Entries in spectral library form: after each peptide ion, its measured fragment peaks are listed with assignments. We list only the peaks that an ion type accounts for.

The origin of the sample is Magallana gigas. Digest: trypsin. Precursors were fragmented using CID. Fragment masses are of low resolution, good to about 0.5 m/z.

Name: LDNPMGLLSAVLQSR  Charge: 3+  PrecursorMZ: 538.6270
262.23 : 28 (y2)
301.91 : 10 (y5^2+)
380.97 : 16 (y7^2+)
390.30 : 70 (y3)
391.45 : 14 (y3 13C)
427.94 : 19 (b8^2+)
437.54 : 20 (y8^2+)
462.38 : 11 (b9-H2O^2+)
471.48 : 14 (b9^2+)
497.96 : 100 (b10-H2O^2+)
503.34 : 96 (y4)
504.36 : 28 (y4 13C)
506.81 : 22 (b10^2+)
556.47 : 74 (b11^2+)
602.43 : 62 (y5)
603.51 : 23 (y5 13C)
612.74 : 74 (b12^2+)
636.68 : 15 (y12^2+)
673.51 : 12 (y6)
676.88 : 9 (b13^2+)
684.59 : 10 (y13-H2O^2+)
693.64 : 15 (y13^2+)
720.60 : 18 (b14^2+)
741.47 : 40 (b7)
742.51 : 16 (b7 13C)
760.48 : 16 (y7)
761.57 : 7 (y7 13C)
854.47 : 21 (b8)
855.61 : 9 (b8 13C)
1012.52 : 23 (b10)
1013.58 : 12 (b10 13C)
1111.64 : 22 (b11)
1112.67 : 10 (b11 13C)
Certainty: very strong

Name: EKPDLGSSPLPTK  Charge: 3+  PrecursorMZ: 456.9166
450.41 : 81 (y9^2+)
555.28 : 100 (y5)
Certainty: very strong

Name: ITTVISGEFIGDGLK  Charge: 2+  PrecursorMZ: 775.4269
298.27 : 6 (b3-H2O)
397.29 : 14 (b4-H2O)
415.26 : 14 (b4)
489.27 : 22 (y5)
510.34 : 11 (b5-H2O)
528.28 : 14 (b5)
568.25 : 8 (y11^2+)
597.34 : 8 (b6-H2O)
602.25 : 16 (y6)
615.37 : 6 (b6)
659.46 : 26 (y13-H2O^2+)
668.49 : 10 (y13^2+)
732.43 : 6 (y7-NH3)
749.43 : 26 (y7)
750.52 : 6 (y7 13C)
766.62 : 31 (p-H2O^2+)
801.50 : 7 (b8)
878.46 : 13 (y8)
879.51 : 7 (y8 13C)
935.42 : 61 (y9)
936.48 : 25 (y9 13C)
948.52 : 11 (b9)
1004.54 : 6 (y10-H2O)
1022.43 : 100 (y10)
1023.46 : 33 (y10 13C)
1043.54 : 14 (b10-H2O)
1061.56 : 22 (b10)
1062.62 : 16 (b10 13C)
1135.53 : 51 (y11)
1136.53 : 22 (y11 13C)
1233.50 : 6 (b12)
1234.65 : 7 (y12)
1335.73 : 7 (y13)
1403.60 : 7 (b14)
Certainty: very strong

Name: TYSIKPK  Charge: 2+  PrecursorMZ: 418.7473
237.21 : 55 (a2)
244.23 : 2 (y2)
265.19 : 17 (b2)
352.09 : 3 (b3)
372.20 : 4 (y3)
409.82 : 76 (p-H2O^2+)
485.36 : 7 (y4)
486.53 : 3 (y4 13C)
572.35 : 100 (y5)
573.34 : 9 (y5 13C)
Certainty: strong